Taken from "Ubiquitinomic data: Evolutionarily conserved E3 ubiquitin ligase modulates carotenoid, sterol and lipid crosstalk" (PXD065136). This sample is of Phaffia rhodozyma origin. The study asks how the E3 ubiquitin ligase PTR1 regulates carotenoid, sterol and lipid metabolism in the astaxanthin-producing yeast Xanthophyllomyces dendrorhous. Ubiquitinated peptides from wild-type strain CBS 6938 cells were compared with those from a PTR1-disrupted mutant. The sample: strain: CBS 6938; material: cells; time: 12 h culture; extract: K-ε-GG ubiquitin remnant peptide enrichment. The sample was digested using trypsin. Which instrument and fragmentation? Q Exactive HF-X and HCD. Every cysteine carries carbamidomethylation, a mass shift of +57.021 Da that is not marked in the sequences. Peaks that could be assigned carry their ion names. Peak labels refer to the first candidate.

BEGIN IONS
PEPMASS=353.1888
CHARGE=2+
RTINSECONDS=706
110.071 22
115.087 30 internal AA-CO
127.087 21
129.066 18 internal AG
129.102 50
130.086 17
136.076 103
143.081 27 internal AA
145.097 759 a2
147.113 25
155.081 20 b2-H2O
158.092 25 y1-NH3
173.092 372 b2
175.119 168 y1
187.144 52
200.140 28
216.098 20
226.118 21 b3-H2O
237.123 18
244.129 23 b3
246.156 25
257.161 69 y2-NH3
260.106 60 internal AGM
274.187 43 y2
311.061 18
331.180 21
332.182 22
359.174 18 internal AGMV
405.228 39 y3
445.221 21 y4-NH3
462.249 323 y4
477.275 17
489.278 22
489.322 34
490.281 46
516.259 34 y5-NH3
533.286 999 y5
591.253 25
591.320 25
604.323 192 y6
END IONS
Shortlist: {"TAAGMVR": "99%"}
Modifications: none
Chemical formula: C28H52N10O9S
Calculated monoisotopic mass: 704.3639 Da
Precursor error: -1.3 ppm
Explained intensity: 84%
Cleavages seen: 6 of 6
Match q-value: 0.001
Protein's organism: Phaffia rhodozyma
Observed mass: 704.363 Da
Residues the ladder does not order: none